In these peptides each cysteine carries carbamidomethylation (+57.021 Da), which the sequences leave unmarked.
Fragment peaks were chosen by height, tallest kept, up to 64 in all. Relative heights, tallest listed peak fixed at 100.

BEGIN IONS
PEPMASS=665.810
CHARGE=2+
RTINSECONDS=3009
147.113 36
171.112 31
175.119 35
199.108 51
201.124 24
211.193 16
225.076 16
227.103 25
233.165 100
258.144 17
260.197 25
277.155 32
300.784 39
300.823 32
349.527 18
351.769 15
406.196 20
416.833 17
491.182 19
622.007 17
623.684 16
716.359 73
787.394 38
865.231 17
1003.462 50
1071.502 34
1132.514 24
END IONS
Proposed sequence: TPESEAPDIESR (good, 90%)
Modifications: none
Molecular formula: C54H87N15O24
Share of listed intensity explained: 36%
Bond coverage: 5 of 11
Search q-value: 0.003
Protein match: Protein phosphatase 1 regulatory subunit 21 (Ppp1r21, F1LYZ8)
Location: 652-663
Neutral mass: 1329.605 Da
Order taken from the database: T1-P2, S4-E5, P7-S11
Peaks accounted for: 716.36 = y6, 199.11 = b2, 1003.46 = y9, 787.39 = y7, 175.12 = y1, 171.11 = a2, 1132.51 = y10

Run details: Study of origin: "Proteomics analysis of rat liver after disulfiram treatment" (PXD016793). The sample is from Rattus norvegicus. Recorded for this sample: strain: Sprague-Dawley; material: liver; treatment: none (standard diet alone); dose: 0 mg/kg body weight; medium: standard diet; time: 12 weeks. Enzyme used for proteolysis: trypsin. The instrument was Q Exactive, and the fragmentation method was HCD.